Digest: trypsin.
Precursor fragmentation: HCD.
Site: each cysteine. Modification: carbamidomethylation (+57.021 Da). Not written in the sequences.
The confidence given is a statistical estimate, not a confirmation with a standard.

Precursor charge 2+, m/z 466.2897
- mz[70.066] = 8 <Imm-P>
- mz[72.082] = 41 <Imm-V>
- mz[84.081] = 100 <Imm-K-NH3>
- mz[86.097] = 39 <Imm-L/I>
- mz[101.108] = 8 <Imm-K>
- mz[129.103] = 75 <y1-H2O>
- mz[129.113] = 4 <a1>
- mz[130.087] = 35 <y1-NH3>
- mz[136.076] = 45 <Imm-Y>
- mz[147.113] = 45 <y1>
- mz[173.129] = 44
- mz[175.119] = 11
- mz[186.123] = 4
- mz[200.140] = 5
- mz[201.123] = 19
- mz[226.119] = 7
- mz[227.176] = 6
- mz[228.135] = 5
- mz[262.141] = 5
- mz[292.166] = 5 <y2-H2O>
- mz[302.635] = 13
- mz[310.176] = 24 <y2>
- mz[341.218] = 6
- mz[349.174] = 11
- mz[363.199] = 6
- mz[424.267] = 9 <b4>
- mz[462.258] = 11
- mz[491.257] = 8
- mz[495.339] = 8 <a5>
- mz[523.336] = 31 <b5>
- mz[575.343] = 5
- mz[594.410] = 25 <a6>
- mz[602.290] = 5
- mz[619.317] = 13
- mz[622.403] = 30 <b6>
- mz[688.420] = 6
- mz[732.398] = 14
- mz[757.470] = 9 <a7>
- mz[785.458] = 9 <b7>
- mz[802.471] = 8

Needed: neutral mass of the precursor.
930.565 Da, found by subtracting 1.00728 from the m/z and multiplying the difference by 2.

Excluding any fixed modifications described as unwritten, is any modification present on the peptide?
Modifications to report: none.

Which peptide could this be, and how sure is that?
RGPIVVYK (high)
Further peaks fit a co-eluting peptide: SLLQQTSR (2+, m/z 466.76): y1 175.12, b2 201.12, y3 363.20, y4 491.26, y5 619.32, y6 732.40